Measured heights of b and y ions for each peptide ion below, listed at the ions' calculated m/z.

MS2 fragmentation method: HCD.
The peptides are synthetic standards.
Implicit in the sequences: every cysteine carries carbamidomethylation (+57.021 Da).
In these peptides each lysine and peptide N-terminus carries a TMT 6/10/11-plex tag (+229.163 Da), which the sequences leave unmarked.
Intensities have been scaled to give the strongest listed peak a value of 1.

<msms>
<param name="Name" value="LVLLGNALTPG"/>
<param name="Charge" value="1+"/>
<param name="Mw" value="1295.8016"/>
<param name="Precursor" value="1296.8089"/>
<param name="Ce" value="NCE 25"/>
<moz>343.254 442.323 555.407 668.491 725.512 839.555 855.493 910.592 1023.676 1124.724</moz>
<abundance>0.050 0.140 0.220 0.330 0.120 0.170 0.010 0.350 0.490 1.000</abundance>
<ion>"b1" "b2" "b3" "b4" "b5" "b6" "y9" "b7" "b8" "b9"</ion>
</msms>

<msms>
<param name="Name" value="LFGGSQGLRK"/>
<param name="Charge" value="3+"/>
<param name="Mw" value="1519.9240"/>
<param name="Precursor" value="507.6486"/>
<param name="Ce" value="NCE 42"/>
<moz>266.692 343.254 351.745 376.276 415.774 459.290 487.801 490.323 516.312 532.377 547.344 573.335 589.846 604.366 691.398 702.482 819.456 876.478 974.594 989.562 1031.616 1178.684</moz>
<abundance>0.020 0.550 0.070 1.000 0.050 0.020 0.070 0.230 0.160 0.020 0.270 0.090 0.670 0.500 0.270 0.020 0.080 0.180 0.030 0.050 0.120 0.100</abundance>
<ion>"y2++" "b1" "y4++" "y1" "y5++" "y6++" "y7++" "b2" "y8++" "y2" "b3" "b9++" "y9++" "b4" "b5" "y4" "b6" "b7" "y7" "b8" "y8" "y9"</ion>
</msms>

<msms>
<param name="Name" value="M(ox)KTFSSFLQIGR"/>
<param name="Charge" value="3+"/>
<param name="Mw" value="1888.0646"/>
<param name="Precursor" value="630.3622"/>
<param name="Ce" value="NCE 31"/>
<moz>175.119 232.140 345.224 367.735 377.206 418.259 473.283 491.793 535.309 578.825 586.367 652.360 708.902 733.436 756.940 772.931 820.468 829.473 857.984 907.500 1054.568 1155.616 1156.644 1512.874</moz>
<abundance>0.743 0.143 0.114 0.171 0.114 0.257 0.229 0.486 0.314 0.343 0.286 0.714 0.686 0.229 1.000 0.943 0.543 0.143 0.314 0.714 0.628 0.314 0.200 0.057</abundance>
<ion>"y1" "y2" "y3" "b2++" "b1" "b3++" "y4" "b4++" "b5++" "b6++" "y5" "b7++" "b8++" "y6" "y11++" "b9++" "y7" "b10++" "b11++" "y8" "y9" "y10" "b6" "y11"</ion>
</msms>

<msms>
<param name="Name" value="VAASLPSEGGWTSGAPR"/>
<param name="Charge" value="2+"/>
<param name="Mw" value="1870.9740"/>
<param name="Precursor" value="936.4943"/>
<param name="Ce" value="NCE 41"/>
<moz>175.119 272.172 329.239 343.209 400.230 400.276 471.313 487.262 558.345 588.310 671.429 774.389 831.411 855.514 888.432 984.556 1017.475 1041.578 1098.599 1104.507 1201.560 1314.644 1401.676 1472.713 1543.750</moz>
<abundance>0.190 0.290 1.000 0.090 0.080 0.780 0.820 0.130 0.970 0.070 0.320 0.040 0.040 0.030 0.240 0.040 0.030 0.020 0.060 0.040 0.280 0.040 0.050 0.040 0.080</abundance>
<ion>"y1" "y2" "b1" "y3" "y4" "b2" "b3" "y5" "b4" "y6" "b5" "y7" "y8" "b7" "y9" "b8" "y10" "b9" "b10" "y11" "y12" "y13" "y14" "y15" "y16"</ion>
</msms>